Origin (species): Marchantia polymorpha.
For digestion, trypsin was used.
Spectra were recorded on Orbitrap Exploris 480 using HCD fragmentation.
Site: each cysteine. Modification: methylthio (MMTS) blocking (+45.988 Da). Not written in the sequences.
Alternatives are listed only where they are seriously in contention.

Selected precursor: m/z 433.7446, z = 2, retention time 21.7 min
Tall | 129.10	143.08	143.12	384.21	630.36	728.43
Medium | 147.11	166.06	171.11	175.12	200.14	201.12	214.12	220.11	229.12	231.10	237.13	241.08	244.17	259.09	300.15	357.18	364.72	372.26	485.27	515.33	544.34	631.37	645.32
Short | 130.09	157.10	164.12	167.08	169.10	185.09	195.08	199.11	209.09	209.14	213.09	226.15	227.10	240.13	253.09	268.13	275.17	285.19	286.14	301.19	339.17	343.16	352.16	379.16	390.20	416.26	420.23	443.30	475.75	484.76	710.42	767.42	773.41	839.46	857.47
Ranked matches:
  VHDVQIR [0.98]
Formula: C37H63N13O11
Calculated monoisotopic mass: 865.4770 Da
Share of listed intensity explained: 19%
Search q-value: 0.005
Measured neutral mass: 865.475 Da
Residues the ladder does not order: Q5-I6
Assignments: y1 = 175.12, y3 = 416.26, y4 = 515.33, y5 = 630.36, y6 = 767.42, y6²⁺ = 384.21, b2 = 237.13, b3 = 352.16, a2 = 209.14